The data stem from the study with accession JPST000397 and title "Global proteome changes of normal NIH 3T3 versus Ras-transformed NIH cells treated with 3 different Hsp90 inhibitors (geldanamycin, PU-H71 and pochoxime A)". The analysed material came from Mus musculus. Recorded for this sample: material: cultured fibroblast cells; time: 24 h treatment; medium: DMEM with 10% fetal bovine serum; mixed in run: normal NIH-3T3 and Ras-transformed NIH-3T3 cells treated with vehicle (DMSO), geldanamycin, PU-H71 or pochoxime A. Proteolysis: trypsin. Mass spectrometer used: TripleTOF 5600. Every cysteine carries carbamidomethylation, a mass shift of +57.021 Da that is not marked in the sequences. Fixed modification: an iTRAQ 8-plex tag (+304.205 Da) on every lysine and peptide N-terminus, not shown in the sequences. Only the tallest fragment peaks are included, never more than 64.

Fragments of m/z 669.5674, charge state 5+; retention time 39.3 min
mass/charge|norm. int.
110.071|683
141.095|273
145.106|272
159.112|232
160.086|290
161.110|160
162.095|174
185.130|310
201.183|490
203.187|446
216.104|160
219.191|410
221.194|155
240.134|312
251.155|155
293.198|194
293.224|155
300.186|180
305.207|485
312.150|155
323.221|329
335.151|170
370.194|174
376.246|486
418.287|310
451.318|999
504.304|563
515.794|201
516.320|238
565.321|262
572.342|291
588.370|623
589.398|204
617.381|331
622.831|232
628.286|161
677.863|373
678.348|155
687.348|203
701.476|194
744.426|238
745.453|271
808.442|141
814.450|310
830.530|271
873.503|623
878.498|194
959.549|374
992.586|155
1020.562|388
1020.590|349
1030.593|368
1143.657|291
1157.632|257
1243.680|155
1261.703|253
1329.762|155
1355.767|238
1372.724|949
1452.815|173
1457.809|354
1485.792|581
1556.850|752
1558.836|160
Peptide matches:
* AQIQQFHSQIAAQTSASVLAEELHK (very strong, 99%)
Modified residues: only the fixed ones; Chemical formula: C133[13C]14H239N41[15N]2O45; Theoretical neutral mass: 3342.8146 Da; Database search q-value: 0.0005; Organism: Mus musculus; Precursor neutral mass: 3342.801 Da; Residues whose order the peaks leave open: Q13-T14, S15-A16, S17-V18, E21-L23
Matched peaks: 451.318 is y1; 588.370 is y2; 959.549 is y5; 1030.593 is y6; 515.794 is y6++; 1143.657 is y7; 572.342 is y7++; 1329.762 is y9; 744.426 is y11++; 376.246 is b1; 504.304 is b2; 617.381 is b3; 745.453 is b4; 873.503 is b5; 1020.590 is b6; 1157.632 is b7; 622.831 is b8++; 1372.724 is b9; 1485.792 is b10; 1556.850 is b11; 814.450 is b12++; 677.863 is b9-H2O++; 678.348 is b9-NH3++; 589.398 is a3; 992.586 is a6; 1457.809 is a10; 185.130 is internal IA; 110.071 is imm H